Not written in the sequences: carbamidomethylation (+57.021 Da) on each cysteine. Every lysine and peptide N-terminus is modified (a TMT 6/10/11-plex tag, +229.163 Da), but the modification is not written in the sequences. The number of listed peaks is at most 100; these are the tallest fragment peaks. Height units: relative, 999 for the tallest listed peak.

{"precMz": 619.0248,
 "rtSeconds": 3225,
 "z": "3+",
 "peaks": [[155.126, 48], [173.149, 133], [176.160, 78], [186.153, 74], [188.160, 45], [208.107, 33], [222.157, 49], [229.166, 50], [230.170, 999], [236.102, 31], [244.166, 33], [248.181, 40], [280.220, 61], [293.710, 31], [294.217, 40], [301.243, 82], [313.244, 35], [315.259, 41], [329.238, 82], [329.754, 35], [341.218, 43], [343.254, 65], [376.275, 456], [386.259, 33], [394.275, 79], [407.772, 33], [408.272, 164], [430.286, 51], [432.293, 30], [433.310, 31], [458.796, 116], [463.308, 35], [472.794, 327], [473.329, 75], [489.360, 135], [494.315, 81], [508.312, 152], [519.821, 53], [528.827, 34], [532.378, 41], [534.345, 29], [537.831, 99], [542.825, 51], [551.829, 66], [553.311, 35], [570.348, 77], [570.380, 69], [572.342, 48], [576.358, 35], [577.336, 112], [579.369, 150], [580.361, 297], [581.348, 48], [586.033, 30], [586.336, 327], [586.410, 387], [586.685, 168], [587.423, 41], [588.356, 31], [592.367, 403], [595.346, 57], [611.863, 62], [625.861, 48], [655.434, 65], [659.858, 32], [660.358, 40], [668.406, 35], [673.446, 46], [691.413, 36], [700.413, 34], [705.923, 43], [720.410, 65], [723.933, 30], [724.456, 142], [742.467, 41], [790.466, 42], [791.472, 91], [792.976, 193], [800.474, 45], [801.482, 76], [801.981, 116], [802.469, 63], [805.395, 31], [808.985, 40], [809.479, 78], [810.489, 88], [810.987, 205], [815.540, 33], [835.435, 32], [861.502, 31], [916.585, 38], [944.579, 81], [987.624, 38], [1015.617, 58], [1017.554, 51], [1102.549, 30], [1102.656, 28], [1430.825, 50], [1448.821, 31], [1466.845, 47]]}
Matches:
- VKEEASS(+79.97)PLK 75%
- VKEEAS(+79.97)SPLK 20%
These differ only in where the modification sits.
Source protein: Arginine-glutamic acid dipeptide repeats protein (RERE, Q9P2R6)
Residues: 636-645
Protein's organism: Homo sapiens
Fragment ions (top candidate): 376.28 -> y1 | 489.36 -> y2 | 586.41 -> y3 | 293.71 -> y3²⁺ | 329.24 -> b1 | 815.54 -> b3 | 408.27 -> b3²⁺ | 944.58 -> b4 | 472.79 -> b4²⁺ | 1015.62 -> b5 | 508.31 -> b5²⁺ | 1102.66 -> b6 | 551.83 -> b6²⁺ | 655.43 -> y4-H3PO4 | 742.47 -> y5-H3PO4 | 542.83 -> b6-H2O²⁺ | 586.34 -> b7-H3PO4²⁺ | 691.41 -> b9-H3PO4²⁺ | 301.24 -> a1 | 916.59 -> a4 | 987.62 -> a5 | 230.17 -> whole tag

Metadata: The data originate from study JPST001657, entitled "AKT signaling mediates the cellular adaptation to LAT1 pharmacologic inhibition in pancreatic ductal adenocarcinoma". Organism of origin: Homo sapiens. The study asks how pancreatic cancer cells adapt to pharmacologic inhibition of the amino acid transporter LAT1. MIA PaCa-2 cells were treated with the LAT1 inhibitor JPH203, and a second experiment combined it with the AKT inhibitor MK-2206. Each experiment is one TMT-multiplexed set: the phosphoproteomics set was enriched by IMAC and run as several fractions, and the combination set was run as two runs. Proteins were subjected to digestion with trypsin. Mass spectrometer: Q Exactive.